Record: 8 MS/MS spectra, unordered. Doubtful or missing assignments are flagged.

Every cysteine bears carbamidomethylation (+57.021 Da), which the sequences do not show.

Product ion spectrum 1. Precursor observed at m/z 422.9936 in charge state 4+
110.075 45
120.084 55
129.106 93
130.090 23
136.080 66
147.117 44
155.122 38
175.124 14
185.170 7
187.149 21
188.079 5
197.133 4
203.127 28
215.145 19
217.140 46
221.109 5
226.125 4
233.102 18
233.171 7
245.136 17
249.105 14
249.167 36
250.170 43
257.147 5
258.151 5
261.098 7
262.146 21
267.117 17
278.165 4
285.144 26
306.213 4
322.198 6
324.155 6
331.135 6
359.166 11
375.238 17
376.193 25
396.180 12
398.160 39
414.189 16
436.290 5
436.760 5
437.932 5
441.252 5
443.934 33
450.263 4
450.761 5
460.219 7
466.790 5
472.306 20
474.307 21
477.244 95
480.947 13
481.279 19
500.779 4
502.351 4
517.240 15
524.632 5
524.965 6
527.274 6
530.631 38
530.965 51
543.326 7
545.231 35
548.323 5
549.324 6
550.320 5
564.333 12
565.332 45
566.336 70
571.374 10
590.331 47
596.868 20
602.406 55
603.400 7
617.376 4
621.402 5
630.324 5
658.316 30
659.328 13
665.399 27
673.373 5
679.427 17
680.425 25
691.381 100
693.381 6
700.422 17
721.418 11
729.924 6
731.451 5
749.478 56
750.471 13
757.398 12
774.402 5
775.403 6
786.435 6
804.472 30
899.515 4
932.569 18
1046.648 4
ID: [Acetyl]-KSTGKVNKITITNDK - 60%
Precursor neutral mass: 1687.945 Da
Fragment annotation: y10-H2O^2 = 564.333, b5-NH3 = 527.274, y7-H2O = 786.435, b6^2 = 322.198, b10^2 = 550.320

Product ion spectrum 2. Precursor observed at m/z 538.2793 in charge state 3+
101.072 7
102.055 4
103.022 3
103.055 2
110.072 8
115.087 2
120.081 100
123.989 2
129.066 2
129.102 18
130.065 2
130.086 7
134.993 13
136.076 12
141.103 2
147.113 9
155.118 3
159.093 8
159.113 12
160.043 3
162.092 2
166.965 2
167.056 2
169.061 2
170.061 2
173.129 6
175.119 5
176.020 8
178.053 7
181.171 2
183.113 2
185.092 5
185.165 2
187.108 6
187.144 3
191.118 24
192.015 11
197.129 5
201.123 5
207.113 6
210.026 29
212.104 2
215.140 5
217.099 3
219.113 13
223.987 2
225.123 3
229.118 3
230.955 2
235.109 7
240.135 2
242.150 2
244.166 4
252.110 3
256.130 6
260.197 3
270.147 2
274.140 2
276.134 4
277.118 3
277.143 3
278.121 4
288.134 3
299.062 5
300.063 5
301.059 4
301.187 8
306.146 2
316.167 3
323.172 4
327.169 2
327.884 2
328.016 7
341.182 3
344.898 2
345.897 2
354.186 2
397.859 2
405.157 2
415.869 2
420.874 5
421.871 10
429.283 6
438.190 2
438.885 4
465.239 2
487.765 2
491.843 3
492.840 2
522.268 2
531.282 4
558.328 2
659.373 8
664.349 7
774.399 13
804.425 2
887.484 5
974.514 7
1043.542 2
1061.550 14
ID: FAFSVSSLDTEKGPK - 98%
Mass error: +1.0 ppm
Precursor neutral mass: 1611.816 Da
Fragment annotation: F immonium = 120.081, a2 = 191.118, y1-H2O = 129.102, y10 = 1061.550, b2 = 219.113, y7 = 774.399, y1 = 147.113, y6 = 659.373, y3 = 301.187, y1-NH3 = 130.086, y9 = 974.514, internal SVS-H2O = 256.130, y4 = 429.283, y8 = 887.484, y10^2 = 531.282, E immonium = 102.055, y2 = 244.166, internal AFS-H2O = 288.134, y9^2 = 487.765, internal AFS = 306.146, y10-H2O = 1043.542, y10-H2O^2 = 522.268, internal SVS = 274.140, y5 = 558.328

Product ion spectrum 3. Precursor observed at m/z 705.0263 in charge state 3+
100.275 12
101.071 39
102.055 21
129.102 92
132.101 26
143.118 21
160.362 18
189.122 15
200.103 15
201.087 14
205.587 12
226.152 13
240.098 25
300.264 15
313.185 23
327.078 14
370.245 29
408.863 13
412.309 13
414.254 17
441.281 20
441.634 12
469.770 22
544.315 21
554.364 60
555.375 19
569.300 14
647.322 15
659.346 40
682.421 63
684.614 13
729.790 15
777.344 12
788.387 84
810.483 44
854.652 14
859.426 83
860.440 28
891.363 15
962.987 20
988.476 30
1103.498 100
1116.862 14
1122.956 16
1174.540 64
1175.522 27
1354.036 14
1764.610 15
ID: KIQALQQQADEAEDRAQGL with an M+1 precursor - 90%
Precursor neutral mass: 2112.057 Da (M+1 peak)
Fragment annotation: y10 = 1103.498, y7 = 788.387, y8 = 859.426, y11 = 1174.540, b6 = 682.421, b5 = 554.364, b7 = 810.483, y6 = 659.346, Q immonium = 101.071, y9 = 988.476, b3 = 370.245, y1 = 132.101, internal IQA = 313.185, b8^2 = 469.770, E immonium = 102.055, y5 = 544.315, b4 = 441.281, internal QA = 200.103, y2 = 189.122, internal EA = 201.087

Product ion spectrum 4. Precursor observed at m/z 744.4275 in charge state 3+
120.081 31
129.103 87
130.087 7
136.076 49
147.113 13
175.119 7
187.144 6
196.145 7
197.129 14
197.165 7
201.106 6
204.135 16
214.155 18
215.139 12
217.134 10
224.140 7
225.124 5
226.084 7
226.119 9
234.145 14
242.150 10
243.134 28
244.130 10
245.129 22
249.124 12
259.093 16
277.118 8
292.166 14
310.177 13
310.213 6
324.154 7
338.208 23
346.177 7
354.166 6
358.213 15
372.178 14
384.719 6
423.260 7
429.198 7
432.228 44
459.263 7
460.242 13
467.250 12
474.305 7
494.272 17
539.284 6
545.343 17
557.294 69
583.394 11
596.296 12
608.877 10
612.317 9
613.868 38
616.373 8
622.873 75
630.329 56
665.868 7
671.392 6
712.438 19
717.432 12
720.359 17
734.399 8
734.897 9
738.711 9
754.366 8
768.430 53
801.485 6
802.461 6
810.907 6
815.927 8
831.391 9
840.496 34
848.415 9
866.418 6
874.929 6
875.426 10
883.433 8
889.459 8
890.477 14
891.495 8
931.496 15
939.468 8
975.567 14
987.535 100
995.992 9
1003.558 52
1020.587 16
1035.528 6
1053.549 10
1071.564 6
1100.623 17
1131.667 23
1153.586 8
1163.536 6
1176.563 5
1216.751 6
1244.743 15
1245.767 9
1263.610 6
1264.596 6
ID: IKKLVEQ[Deamidated]YKLPFLPTPMGK - 90%
Mass error: -8.6 ppm
Precursor neutral mass: 2230.261 Da
Fragment annotation: y9 = 987.535, y1-H2O = 129.103, b10^2 = 622.873, y6 = 630.329, Y immonium = 136.076, y4 = 432.228, b10-H2O^2 = 613.868, F immonium = 120.081, b9 = 1131.667, y9^2 = 494.272, y10 = 1100.623, y2 = 204.135, y16^2 = 931.496, b10 = 1244.743, internal LPF = 358.213, y8 = 890.477, y1 = 147.113, y6-H2O = 612.317, y1-NH3 = 130.087, internal FLPT = 459.263, b13^2 = 801.485

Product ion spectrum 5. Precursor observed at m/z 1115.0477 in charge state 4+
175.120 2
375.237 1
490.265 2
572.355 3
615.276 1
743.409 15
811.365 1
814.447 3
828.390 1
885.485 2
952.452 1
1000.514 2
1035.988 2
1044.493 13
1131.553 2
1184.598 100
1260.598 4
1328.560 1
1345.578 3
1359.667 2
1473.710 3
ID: KEELAYLRKNHEEEM[Oxidation]LALRGQTGGDVNVEMDAAPGVDLSR - 90%
Mass error: -3.0 ppm
Precursor neutral mass: 4456.162 Da
Fragment annotation: y7 = 743.409, y21^2 = 1044.493, y12 = 1260.598, y8 = 814.447, y14 = 1473.710, y11 = 1131.553, y4 = 490.265, y10 = 1000.514, y9 = 885.485, y1 = 175.120, y21-NH3^2 = 1035.988, y13 = 1359.667, y3 = 375.237

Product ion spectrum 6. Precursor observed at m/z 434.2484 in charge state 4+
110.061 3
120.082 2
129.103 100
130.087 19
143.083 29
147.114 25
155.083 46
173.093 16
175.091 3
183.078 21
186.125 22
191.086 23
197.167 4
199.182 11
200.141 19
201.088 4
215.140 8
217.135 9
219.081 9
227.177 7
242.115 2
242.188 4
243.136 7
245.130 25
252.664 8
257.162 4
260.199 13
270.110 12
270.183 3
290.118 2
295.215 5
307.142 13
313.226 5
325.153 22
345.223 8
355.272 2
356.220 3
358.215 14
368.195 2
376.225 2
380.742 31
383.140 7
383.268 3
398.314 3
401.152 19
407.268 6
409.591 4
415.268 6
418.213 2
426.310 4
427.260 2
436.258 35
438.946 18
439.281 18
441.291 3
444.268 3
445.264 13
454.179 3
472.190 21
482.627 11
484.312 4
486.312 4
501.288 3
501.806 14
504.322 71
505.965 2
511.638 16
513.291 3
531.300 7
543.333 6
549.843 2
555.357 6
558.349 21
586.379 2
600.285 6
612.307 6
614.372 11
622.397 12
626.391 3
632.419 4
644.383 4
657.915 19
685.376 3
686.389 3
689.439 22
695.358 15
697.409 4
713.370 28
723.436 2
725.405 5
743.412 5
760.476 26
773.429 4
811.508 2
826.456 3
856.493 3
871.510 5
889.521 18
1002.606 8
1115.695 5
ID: [Carbamyl]-YNAARLLEAGKPFIK - 99%
Mass error: +1.2 ppm
Precursor neutral mass: 1732.964 Da
Fragment annotation: y1-H2O = 129.103, y4 = 504.322, y8-H2O^2 = 436.258, y7^2 = 380.742, y7 = 760.476, y1 = 147.114, y6 = 689.439, y10^2 = 558.349, y1-NH3 = 130.087, y8 = 889.521, y9^2 = 501.806, internal PFI = 358.215, y2 = 260.199, y8^2 = 445.264, y6^2 = 345.223, y9 = 1002.606, y4^2 = 252.664, y3 = 407.268, y8-H2O = 871.510, y10 = 1115.695, y5 = 632.419, y4-H2O = 486.312, internal AGK = 257.162, y2-H2O = 242.188, internal LLE = 356.220, F immonium = 120.082, internal LLEA = 427.260

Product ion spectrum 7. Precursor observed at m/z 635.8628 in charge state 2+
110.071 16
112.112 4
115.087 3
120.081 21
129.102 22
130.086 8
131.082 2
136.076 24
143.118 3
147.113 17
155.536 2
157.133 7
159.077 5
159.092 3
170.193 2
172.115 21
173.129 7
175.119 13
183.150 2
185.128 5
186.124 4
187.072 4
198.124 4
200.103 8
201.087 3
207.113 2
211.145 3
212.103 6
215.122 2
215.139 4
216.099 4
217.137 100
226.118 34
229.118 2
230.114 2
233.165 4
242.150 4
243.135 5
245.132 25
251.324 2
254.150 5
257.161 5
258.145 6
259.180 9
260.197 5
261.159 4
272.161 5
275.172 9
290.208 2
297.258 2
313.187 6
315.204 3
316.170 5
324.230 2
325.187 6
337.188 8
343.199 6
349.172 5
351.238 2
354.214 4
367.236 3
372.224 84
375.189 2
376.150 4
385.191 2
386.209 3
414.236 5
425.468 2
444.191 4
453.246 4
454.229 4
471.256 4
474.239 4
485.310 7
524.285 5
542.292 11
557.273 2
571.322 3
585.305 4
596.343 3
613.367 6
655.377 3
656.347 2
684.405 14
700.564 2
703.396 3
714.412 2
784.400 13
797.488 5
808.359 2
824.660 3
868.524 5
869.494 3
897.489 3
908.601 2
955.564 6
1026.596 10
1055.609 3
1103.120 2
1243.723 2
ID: MIASALAQIPQK - 99%
Mass error: -0.4 ppm
Precursor neutral mass: 1269.711 Da
Fragment annotation: a2 = 217.137, y3 = 372.224, internal PQ = 226.118, b2 = 245.132, y1-H2O = 129.102, y1 = 147.113, y6 = 684.405, y10 = 1026.596, y2 = 275.172, internal AQ = 200.103, y1-NH3 = 130.086, internal IA-CO = 157.133, y4 = 485.310, y5 = 613.367, internal ASA-H2O = 212.103, internal IASA = 343.199, internal LAQ = 313.187, y2-NH3 = 258.145, y9 = 955.564, y2-H2O = 257.161, y7 = 797.488, b3 = 316.170, internal IA = 185.128, internal AS = 159.077, internal IAS = 272.161, y8 = 868.524, internal IAS-H2O = 254.150, internal PQ-CO = 198.124, y3-H2O = 354.214, b5 = 474.239, internal QI = 242.150, internal IP = 211.145, y5-NH3 = 596.343, b4-H2O = 385.191, internal IP-CO = 183.150, internal ASA = 230.114, internal AS-CO = 131.082

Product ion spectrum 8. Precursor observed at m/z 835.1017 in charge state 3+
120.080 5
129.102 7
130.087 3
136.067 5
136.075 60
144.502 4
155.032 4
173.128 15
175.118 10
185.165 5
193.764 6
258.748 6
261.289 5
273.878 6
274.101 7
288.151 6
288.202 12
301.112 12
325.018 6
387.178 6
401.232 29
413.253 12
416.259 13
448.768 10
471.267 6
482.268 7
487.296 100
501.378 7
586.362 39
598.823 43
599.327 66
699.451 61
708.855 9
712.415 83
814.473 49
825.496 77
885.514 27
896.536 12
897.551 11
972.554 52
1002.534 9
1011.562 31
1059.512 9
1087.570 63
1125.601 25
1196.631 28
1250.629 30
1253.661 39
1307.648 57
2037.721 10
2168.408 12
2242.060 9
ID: RMLPTIIADNAGYDSADLVAQLR - 99%
Mass error: -2.7 ppm
Precursor neutral mass: 2502.283 Da
Fragment annotation: y4 = 487.296, b6 = 712.415, b7 = 825.496, b5 = 599.327, y10 = 1087.570, y6 = 699.451, Y immonium = 136.075, y12 = 1307.648, y9 = 972.554, y7 = 814.473, b11^2 = 598.823, b12 = 1253.661, y5 = 586.362, b9 = 1011.562, y11 = 1250.629, b3 = 401.232, b11 = 1196.631, y8 = 885.514, b10 = 1125.601, y3 = 416.259, y2 = 288.202, internal ADN = 301.112, b7^2 = 413.253, b8 = 896.536, y1 = 175.118, b8^2 = 448.768, internal DSA = 274.101, b2 = 288.151, b2-NH3^2 = 136.067

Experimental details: The sample is from Homo sapiens. How were the ions fragmented? By HCD.